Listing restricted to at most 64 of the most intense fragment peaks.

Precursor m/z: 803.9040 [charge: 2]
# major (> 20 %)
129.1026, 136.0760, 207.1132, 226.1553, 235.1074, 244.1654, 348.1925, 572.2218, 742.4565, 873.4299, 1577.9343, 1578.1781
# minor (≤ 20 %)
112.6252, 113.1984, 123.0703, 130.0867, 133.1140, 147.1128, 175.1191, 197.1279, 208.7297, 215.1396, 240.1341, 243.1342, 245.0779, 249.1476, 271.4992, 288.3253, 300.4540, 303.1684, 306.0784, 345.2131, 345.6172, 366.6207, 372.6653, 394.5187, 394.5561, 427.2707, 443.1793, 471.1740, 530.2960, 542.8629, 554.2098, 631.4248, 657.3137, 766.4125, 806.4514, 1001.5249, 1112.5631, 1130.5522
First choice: YALEEKDEVANTPK (almost certain, 99%)
Modifications: none
Chemical formula: C70H111N17O26
Monoisotopic mass: 1605.7886 Da
Precursor error: +3.0 ppm
Explained intensity: 52%
Backbone bonds with an ion: 8 of 13
Neutral mass: 1605.793 Da
Order not fixed by the main ion series: Y1-A2, D7-V9, A10-N11
Marked peaks: 147.11 (y1+); 244.17 (y2+); 345.21 (y3+); 530.30 (y5+); 873.43 (y8+); 1001.52 (y9+); 235.11 (b2+); 348.19 (b3+); 129.10 (y1-H2O+); 130.09 (y1-NH3+); 226.16 (y2-H2O+); 1112.56 (y10-H2O+); 207.11 (a2+); 136.08 (immonium Y)

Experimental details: Species sampled: Schistosoma mansoni. Sample conditions: material: esophageal fragment; time: adult, 45 days after mouse infection. Digestion protease: trypsin.